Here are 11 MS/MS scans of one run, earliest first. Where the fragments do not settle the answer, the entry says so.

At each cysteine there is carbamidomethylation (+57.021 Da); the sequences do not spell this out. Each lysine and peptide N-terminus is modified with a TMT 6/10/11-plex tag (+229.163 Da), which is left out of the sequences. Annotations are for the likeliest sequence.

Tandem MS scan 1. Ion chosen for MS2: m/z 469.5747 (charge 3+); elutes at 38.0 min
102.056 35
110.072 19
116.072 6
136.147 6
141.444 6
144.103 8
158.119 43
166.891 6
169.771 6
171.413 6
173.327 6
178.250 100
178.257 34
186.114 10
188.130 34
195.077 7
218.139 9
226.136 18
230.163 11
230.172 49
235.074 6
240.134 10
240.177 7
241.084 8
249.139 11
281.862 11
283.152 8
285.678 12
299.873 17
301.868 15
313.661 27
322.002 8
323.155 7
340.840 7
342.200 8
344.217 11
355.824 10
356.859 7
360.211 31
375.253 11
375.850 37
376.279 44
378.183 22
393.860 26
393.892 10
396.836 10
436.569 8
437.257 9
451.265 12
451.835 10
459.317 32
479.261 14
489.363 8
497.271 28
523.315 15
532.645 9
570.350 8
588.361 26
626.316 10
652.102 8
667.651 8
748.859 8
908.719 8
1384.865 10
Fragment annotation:
376.279: y1 +K
523.315: y2 +M[Oxidation]
344.217: b1 +N
497.271: b2 +H[Oxidation]
249.139: b2 2+
626.316: b3 +E
313.661: b3 2+
378.183: b4 2+ +E
459.317: y2-CH4SO
588.361: y3-CH4SO
479.261: b2-H2O
240.134: b2-H2O 2+
102.056: Imm-E
110.072: Imm-H
230.172: whole tag
Match: NH[Oxidation]EEEM[Oxidation]K
Chance of being right: 0.65
Could also be: none in contention
Precursor neutral mass: 1405.702 Da

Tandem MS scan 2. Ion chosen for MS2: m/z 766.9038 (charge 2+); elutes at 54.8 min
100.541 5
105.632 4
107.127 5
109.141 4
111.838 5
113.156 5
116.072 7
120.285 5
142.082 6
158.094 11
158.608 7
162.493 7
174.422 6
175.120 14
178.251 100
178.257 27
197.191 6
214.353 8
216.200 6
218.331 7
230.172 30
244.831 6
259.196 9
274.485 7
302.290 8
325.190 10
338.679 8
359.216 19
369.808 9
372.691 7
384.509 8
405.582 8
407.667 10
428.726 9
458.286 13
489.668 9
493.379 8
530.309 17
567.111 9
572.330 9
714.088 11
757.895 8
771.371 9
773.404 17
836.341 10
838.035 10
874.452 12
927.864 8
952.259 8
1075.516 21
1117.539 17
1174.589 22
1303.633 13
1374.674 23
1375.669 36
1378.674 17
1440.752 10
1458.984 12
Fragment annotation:
175.120: y1 +R
530.309: y5
1075.516: y10
1174.589: y11 +V
359.216: b1 +E
458.286: b2 +V
572.330: b3 +N
773.404: b5 +SN
874.452: b6 +T
1117.539: b8 +EN
158.094: y1-NH3
757.895: precursor-H2O 2+
230.172: whole tag
Match: EVNSNTENIGAR
Chance of being right: 0.99
Could also be: none in contention
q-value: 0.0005; Precursor neutral mass: 1531.793 Da; Cleavage: one end was not made by the enzyme

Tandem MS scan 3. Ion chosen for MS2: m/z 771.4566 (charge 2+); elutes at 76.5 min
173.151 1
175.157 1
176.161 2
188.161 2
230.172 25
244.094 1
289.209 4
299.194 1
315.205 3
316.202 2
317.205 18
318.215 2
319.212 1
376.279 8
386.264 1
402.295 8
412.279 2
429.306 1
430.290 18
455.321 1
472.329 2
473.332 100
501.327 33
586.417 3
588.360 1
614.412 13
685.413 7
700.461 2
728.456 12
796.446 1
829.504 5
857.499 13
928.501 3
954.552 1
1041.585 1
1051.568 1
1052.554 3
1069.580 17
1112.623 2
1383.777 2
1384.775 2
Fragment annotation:
376.279: y1 +K
473.332: y2 +P
588.360: y3 +D
685.413: y4 +P
928.501: y6 +NQ[Deamidated]
1041.585: y7 +I
1112.623: y8 +A
317.205: b1 +S
430.290: b2 +I
501.327: b3 +A
614.412: b4 +I
728.456: b5 +N
857.499: b6 +Q[Deamidated]
954.552: b7 +P
1069.580: b8 +D
455.321: y2-H2O
796.446: y5-H2O
412.279: b2-H2O
1051.568: b8-H2O
1052.554: b8-NH3
289.209: a1
402.295: a2
586.417: a4
700.461: a5
829.504: a6
244.094: int. NQ[Deamidated]
230.172: whole tag
Match: SIAINQ[Deamidated]PDPK
Chance of being right: 0.98
Could also be: none in contention
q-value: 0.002; Precursor neutral mass: 1540.899 Da

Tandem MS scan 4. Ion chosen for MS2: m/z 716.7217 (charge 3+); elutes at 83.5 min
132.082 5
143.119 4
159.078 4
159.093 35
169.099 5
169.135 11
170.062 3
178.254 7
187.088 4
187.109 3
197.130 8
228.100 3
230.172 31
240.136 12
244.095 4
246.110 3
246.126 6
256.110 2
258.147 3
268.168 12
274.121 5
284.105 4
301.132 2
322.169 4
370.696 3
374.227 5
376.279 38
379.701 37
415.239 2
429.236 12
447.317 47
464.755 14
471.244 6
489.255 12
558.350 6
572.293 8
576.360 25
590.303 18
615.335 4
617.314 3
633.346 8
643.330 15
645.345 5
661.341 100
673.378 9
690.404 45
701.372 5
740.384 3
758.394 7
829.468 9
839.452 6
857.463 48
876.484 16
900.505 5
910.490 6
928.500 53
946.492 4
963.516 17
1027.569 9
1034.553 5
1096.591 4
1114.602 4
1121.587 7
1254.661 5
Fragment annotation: none
Match: unidentified
Precursor neutral mass: 2147.143 Da

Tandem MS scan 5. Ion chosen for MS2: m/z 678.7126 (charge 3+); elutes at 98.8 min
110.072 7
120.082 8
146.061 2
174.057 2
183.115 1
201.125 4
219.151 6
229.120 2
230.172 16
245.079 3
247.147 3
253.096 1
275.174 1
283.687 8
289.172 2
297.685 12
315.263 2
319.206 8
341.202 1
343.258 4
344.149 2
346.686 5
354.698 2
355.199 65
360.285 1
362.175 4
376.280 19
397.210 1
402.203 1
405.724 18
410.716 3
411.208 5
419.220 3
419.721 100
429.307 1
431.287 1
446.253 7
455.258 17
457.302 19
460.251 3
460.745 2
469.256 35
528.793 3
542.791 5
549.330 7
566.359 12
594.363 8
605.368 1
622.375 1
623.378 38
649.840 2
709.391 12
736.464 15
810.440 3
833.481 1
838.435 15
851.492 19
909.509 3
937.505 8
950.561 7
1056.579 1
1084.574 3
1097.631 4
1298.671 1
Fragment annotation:
376.280: y1 +K
566.359: y2 +W[Trp->Kynurenin]
623.378: y3 +G
736.464: y4 +L
851.492: y5 +D
950.561: y6 +V
1097.631: y7 +F
343.258: b1 +I
457.302: b2 +N
594.363: b3 +H
297.685: b3 2+
709.391: b4 +D
355.199: b4 2+
838.435: b5 +E
419.721: b5 2+
937.505: b6 +V
469.256: b6 2+
1084.574: b7 +F
542.791: b7 2+
1298.671: b9 +VD
649.840: b9 2+
549.330: y2-NH3
605.368: y3-H2O
833.481: y5-H2O
289.172: b3-NH3 2+
346.686: b4-NH3 2+
410.716: b5-H2O 2+
411.208: b5-NH3 2+
460.251: b6-H2O 2+
460.745: b6-NH3 2+
315.263: a1
429.307: a2
810.440: a5
909.509: a6
1056.579: a7
201.125: int. EV-CO
219.151: int. VF-CO
229.120: int. EV
245.079: int. DE
247.147: int. VF
253.096: int. HD
344.149: int. DEV
362.175: int. FVD
110.072: Imm-H
120.082: Imm-F
230.172: whole tag
Match: INHDEVFVDLGW[Trp->Kynurenin]K
Chance of being right: 0.90
Could also be: none in contention
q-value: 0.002; Precursor neutral mass: 2033.116 Da

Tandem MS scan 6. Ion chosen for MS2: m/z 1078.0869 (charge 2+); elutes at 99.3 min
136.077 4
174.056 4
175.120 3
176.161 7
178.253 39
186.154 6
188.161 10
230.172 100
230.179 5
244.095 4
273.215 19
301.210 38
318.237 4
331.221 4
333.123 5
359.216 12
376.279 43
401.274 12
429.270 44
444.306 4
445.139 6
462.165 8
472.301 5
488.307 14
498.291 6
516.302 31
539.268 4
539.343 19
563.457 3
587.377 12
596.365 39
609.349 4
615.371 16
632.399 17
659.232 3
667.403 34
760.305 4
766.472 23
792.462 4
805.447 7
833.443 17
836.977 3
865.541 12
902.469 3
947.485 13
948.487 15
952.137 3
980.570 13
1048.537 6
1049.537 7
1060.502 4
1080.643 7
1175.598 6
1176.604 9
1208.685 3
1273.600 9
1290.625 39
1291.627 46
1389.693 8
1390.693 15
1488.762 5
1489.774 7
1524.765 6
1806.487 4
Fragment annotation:
376.279: y1 +K
539.343: y2 +Y
596.365: y3 +G
667.403: y4 +A
766.472: y5 +V
865.541: y6 +V
980.570: y7 +D
1208.685: y9 +EV
301.210: b1 +A
429.270: b2 +Q
516.302: b3 +S
615.371: b4 +V
833.443: b5 +W[Dioxidation]
947.485: b6 +N
1175.598: b8 +EV
1290.625: b9 +D
1389.693: b10 +V
1488.762: b11 +V
498.291: b3-H2O
1273.600: b9-NH3
273.215: a1
401.274: a2
488.307: a3
587.377: a4
805.447: a5
244.095: int. NE
333.123: int. W[Dioxidation]N
462.165: int. W[Dioxidation]NE
136.077: Imm-Y
230.172: whole tag
948.487: b6 isotope
1176.604: b8 isotope
1291.627: b9 isotope
1489.774: b11 isotope
Match: AQSVW[Dioxidation]NEVDVVAGYK
Chance of being right: 0.90
Could also be: none in contention
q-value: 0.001; Precursor neutral mass: 2154.159 Da

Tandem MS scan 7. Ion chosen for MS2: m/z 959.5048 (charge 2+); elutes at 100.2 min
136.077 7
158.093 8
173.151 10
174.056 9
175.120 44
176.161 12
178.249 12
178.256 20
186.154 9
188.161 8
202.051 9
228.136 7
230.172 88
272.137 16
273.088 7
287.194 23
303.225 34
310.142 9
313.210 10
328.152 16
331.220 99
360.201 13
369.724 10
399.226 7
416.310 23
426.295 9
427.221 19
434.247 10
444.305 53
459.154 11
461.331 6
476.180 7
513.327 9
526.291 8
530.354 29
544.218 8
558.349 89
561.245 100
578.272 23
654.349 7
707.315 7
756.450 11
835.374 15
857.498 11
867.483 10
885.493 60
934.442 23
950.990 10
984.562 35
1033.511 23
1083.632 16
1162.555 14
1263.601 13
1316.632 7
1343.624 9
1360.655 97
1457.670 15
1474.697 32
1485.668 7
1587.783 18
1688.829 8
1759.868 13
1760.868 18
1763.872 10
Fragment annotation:
175.120: y1 +R
360.201: y3 +AN
578.272: y4 +W[Dioxidation]
707.315: y5 +E
835.374: y6 +Q
934.442: y7 +V
1033.511: y8 +V
1162.555: y9 +E
1263.601: y10 +T
1360.655: y11 +P
1474.697: y12 +N
1587.783: y13 +L
331.220: b1 +T
444.305: b2 +L
558.349: b3 +N
756.450: b5 +PT
885.493: b6 +E
984.562: b7 +V
1083.632: b8 +V
158.093: y1-NH3
272.137: y2-NH3
561.245: y4-NH3
1343.624: y11-NH3
1457.670: y12-NH3
426.295: b2-H2O
867.483: b6-H2O
303.225: a1
416.310: a2
530.354: a3
857.498: a6
950.990: precursor-NH3 2+
228.136: int. LN
310.142: int. PTE-H2O
328.152: int. PTE
427.221: int. PTEV
476.180: int. QEW[Dioxidation]
526.291: int. PTEVV
654.349: int. PTEVVQ
230.172: whole tag
Match: TLNPTEVVQEW[Dioxidation]ANR
Chance of being right: 0.90
Could also be: none in contention
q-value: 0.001; Precursor neutral mass: 1916.995 Da

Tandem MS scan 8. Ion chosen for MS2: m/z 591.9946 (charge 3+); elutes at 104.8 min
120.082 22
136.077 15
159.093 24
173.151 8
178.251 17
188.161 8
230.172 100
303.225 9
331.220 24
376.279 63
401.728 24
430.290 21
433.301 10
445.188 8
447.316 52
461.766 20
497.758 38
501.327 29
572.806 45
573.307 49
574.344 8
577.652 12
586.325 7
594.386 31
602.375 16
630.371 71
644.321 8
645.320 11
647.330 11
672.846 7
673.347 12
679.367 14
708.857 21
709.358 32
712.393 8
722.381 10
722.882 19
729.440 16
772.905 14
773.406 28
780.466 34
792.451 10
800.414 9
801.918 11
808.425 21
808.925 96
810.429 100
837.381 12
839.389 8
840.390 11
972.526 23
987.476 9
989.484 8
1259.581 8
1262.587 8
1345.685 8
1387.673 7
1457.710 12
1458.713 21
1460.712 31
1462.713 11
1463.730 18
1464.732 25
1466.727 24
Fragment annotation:
376.279: y1 +K
447.316: y2 +A
594.386: y3 +F
780.466: y4 +W
572.806: y7 2+ +VQD[Cation:Na]
672.846: y9 2+ +AE
722.381: y10 2+ +V
331.220: b1 +T
430.290: b2 +V
501.327: b3 +A
630.371: b4 +E
729.440: b5 +V
303.225: a1
602.375: a4
586.325: precursor-NH3 3+
120.082: Imm-F
159.093: Imm-W
230.172: whole tag
573.307: y7 2+ isotope
673.347: y9 2+ isotope
Match: TVAEVQDWFAK with a sodium ion in place of a proton (+21.982 Da); the site is not settled
Chance of being right: 0.90
Could also be: none in contention
Precursor neutral mass: 1772.962 Da

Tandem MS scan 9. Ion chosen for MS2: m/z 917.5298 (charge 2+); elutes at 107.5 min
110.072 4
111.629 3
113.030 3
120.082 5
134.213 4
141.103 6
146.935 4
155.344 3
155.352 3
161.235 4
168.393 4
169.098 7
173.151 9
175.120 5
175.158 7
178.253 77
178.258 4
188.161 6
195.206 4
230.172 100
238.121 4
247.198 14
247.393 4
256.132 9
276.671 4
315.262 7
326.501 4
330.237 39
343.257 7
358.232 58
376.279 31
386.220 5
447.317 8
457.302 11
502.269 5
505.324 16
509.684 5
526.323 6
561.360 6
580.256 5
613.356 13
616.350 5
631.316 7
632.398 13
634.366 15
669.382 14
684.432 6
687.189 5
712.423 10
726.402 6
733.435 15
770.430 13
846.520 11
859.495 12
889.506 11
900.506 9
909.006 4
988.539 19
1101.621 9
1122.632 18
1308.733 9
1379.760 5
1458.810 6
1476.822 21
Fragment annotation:
376.279: y1 +K
505.324: y2 +E
634.366: y3 +E
733.435: y4 +V
846.520: y5 +L
1122.632: y7 +FQ[Deamidated]
1308.733: y9 +SV
1476.822: y11 +PA
358.232: b1 +Q
526.323: b3 +PA
613.356: b4 +S
712.423: b5 +V
859.495: b6 +F
988.539: b7 +Q[Deamidated]
1101.621: b8 +L
616.350: y3-H2O
1458.810: y11-H2O
330.237: a1
684.432: a5
141.103: int. PA-CO
169.098: int. PA
238.121: int. PAS-H2O
256.132: int. PAS
502.269: int. PASVF
631.316: int. PASVFQ[Deamidated]
120.082: Imm-F
230.172: whole tag
Match: QPASVFQ[Deamidated]LVEEK
Chance of being right: 0.99
Could also be: none in contention
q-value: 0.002; Precursor neutral mass: 1833.045 Da

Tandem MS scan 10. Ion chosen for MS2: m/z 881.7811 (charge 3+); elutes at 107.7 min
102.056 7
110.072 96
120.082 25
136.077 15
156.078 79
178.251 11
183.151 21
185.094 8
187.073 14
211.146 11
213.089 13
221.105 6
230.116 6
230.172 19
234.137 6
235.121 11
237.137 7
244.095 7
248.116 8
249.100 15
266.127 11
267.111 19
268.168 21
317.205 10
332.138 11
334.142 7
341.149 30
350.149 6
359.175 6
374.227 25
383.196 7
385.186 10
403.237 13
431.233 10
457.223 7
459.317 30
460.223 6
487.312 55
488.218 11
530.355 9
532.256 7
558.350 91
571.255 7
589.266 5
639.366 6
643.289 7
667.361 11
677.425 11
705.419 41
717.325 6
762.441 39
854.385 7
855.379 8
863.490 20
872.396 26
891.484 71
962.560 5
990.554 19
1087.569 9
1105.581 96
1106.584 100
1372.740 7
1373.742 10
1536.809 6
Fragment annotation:
156.078: y1 +H
385.186: y3 +TQ
532.256: y4 +F
872.396: y7 +PDQ
317.205: b1 +S
374.227: b2 +G
487.312: b3 +I
558.350: b4 +A
705.419: b5 +F
762.441: b6 +G
891.484: b7 +E
990.554: b8 +V
1105.581: b9 +D
1372.740: b12 +PLG
266.127: y2-H2O
267.111: y2-NH3
643.289: y5-NH3
854.385: y7-H2O
1087.569: b9-H2O
459.317: a3
530.355: a4
677.425: a5
863.490: a7
962.560: a8
183.151: int. PL-CO
185.094: int. DP-CO
187.073: int. GE
211.146: int. PL
213.089: int. DP
230.116: int. TQ
235.121: int. HP
237.137: int. VH
244.095: int. DQ
268.168: int. PLG
334.142: int. FGE
341.149: int. PDQ
350.149: int. HPD
383.196: int. DPLG
431.233: int. PLGY
457.223: int. GYVH
488.218: int. PDQF
589.266: int. PDQFT
667.361: int. PLGYVH
717.325: int. PDQFTQ
102.056: Imm-E
110.072: Imm-H
120.082: Imm-F
136.077: Imm-Y
230.172: whole tag
1106.584: b9 isotope
1373.742: b12 isotope
Match: SGIAFGEVDPLGYVHPDQFTQH
Chance of being right: 0.99
Could also be: none in contention
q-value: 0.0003; Precursor neutral mass: 2642.321 Da; Cleavage: one end was not made by the enzyme

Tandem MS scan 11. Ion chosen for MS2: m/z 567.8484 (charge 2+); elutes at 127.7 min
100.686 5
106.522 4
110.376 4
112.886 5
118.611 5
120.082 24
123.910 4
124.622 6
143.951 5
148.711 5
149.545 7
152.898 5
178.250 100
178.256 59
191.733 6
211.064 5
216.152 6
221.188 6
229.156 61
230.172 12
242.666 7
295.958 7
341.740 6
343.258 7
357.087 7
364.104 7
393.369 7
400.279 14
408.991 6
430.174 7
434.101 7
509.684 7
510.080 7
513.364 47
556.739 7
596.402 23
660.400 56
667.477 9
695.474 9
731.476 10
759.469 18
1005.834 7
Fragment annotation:
229.156: y2 +PL
343.258: b1 +L
400.279: b2 +G
513.364: b3 +L
660.400: b4 +M[Oxidation]
759.469: b5 +V
596.402: b4-CH4SO
695.474: b5-CH4SO
731.476: a5
120.082: Imm-F
230.172: whole tag
Match: LGLM[Oxidation]VFPL
Chance of being right: 0.99
Could also be: none in contention
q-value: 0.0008; Precursor neutral mass: 1133.682 Da; Cleavage: one end was not made by the enzyme

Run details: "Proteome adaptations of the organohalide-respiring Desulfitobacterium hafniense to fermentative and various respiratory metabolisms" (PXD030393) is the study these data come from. Species of origin: Desulfitobacterium hafniense DCB-2. Digest: trypsin. Mass spectrometer: Orbitrap Fusion Lumos. Fragmentation method: HCD.